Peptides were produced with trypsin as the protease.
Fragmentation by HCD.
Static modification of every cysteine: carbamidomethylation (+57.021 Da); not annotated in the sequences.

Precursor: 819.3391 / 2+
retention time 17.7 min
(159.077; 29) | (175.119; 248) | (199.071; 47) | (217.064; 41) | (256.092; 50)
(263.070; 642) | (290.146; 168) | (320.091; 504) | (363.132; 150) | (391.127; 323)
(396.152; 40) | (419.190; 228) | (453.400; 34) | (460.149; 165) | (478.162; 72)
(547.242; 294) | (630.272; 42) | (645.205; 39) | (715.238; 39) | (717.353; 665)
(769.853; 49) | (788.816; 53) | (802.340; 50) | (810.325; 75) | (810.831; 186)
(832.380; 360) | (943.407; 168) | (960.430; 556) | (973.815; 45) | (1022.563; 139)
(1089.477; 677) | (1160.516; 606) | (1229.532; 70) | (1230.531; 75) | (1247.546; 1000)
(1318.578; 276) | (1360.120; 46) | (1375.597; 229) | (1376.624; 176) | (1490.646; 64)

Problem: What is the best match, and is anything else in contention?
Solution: M(+15.99)DGASAEQDGLQEDR (99%)

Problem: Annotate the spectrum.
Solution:
| m/z | ion |
|---|---|
| 159.077 | int(AS) |
| 175.119 | y1+ |
| 199.071 | b2-CH4SO+ |
| 256.092 | b3-CH4SO+ |
| 263.070 | b2+ |
| 290.146 | y2+ |
| 320.091 | b3+ |
| 363.132 | a4+ |
| 391.127 | b4+ |
| 419.190 | y3+ |
| 460.149 | b5-H2O+ |
| 478.162 | b5+ |
| 547.242 | y4+ |
| 717.353 | y6+ |
| 810.325 | precursor-H2O++ |
| 810.831 | precursor-NH3++ |
| 832.380 | y7+ |
| 943.407 | y8-NH3+ |
| 960.430 | y8+ |
| 1089.477 | y9+ |
| 1160.516 | y10+ |
| 1229.532 | y11-H2O+ |
| 1230.531 | y11-NH3+ |
| 1247.546 | y11+ |
| 1318.578 | y12+ |
| 1375.597 | y13+ |
| 1490.646 | y14+ |

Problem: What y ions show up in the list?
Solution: y1, y2, y3, y4, y6, y7, y8, y9, y10, y11, y12, y13 and y14.

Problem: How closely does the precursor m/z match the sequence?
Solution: Computed m/z 819.3390, giving +0.1 ppm error.

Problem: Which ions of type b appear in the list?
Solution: b2, b3, b4 and b5.